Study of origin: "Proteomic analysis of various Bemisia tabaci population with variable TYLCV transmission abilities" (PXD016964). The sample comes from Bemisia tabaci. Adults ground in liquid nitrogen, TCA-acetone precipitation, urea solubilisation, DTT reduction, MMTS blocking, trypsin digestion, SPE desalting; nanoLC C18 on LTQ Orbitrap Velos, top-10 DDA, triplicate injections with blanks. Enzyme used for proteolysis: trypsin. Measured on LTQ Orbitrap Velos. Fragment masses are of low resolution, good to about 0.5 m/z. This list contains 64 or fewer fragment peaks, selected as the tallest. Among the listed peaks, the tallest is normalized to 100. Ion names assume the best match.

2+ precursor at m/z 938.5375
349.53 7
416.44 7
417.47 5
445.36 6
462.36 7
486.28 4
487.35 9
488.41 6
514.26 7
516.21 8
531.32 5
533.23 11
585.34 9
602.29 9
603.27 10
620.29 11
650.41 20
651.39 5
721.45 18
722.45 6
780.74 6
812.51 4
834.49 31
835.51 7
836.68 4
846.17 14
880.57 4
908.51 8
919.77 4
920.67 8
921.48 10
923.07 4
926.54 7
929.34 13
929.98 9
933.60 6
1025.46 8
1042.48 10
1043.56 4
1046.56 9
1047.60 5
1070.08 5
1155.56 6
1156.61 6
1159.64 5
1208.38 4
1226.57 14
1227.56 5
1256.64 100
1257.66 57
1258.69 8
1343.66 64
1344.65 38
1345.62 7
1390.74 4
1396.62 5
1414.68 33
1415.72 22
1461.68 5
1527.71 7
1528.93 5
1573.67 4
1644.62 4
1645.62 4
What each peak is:
* 416.44 = y4
* 487.35 = y5
* 650.41 = y6
* 721.45 = y7
* 834.49 = y8
* 933.60 = y9
* 1046.56 = y10
* 1159.64 = y11
* 1256.64 = y12
* 1343.66 = y13
* 1414.68 = y14
* 846.17 = y16^2
* 462.36 = b4
* 533.23 = b5
* 620.29 = b6
* 1042.48 = b10
* 1155.56 = b11
* 1226.57 = b12
* 1573.67 = b15
* 516.21 = b5-NH3
* 602.29 = b6-H2O
* 603.27 = b6-NH3
* 812.51 = b8-H2O
* 926.54 = b9-NH3
* 1025.46 = b10-NH3
* 929.34 = prec-H2O^2
* 651.39 = y6 M+1
* 722.45 = y7 M+1
* 835.51 = y8 M+1
* 1043.56 = b10 M+1
* 1047.60 = y10 M+1
* 1227.56 = b12 M+1
* 1257.66 = y12 M+1
* 1344.65 = y13 M+1
* 1415.72 = y14 M+1
Peptide: ANYLASPLLVIAYAIAGR - secure
Modifications: none | Calculated monoisotopic mass: 1875.0618 Da | Share of listed intensity explained: 77% | Backbone bonds with an ion: 13 of 17 | Order not shown by the fragments: A1-N2, Y3-L4, A16-R18